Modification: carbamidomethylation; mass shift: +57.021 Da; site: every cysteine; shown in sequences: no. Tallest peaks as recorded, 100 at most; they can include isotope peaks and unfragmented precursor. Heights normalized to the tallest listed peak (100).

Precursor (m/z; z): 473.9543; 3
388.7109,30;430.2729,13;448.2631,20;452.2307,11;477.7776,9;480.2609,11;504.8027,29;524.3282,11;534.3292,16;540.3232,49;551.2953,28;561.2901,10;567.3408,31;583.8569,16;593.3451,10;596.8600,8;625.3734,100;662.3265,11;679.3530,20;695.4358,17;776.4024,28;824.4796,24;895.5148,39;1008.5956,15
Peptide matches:
  AVGLALAEKHLAAR: very strong
Modified residues: none
Theoretical neutral mass: 1418.8358 Da
Precursor error: +3.7 ppm
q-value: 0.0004
Observed mass: 1418.841 Da
Stretches of unproven order: A1-V2, L11-R14
Marked peaks: 430.27 -> y4, 448.26 -> y8^2+, 504.80 -> y9^2+, 540.32 -> y10^2+, 567.34 -> y5, 596.86 -> y11^2+, 625.37 -> y12^2+, 695.44 -> y6, 824.48 -> y7, 895.51 -> y8, 1008.60 -> y9

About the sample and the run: Species sampled: Arabidopsis thaliana. Recorded for this sample: strain: Col-0; time: 2.5 weeks growth; medium: soil, 16 hour photoperiod. The digest was prepared with trypsin. The measurements were made on Q Exactive.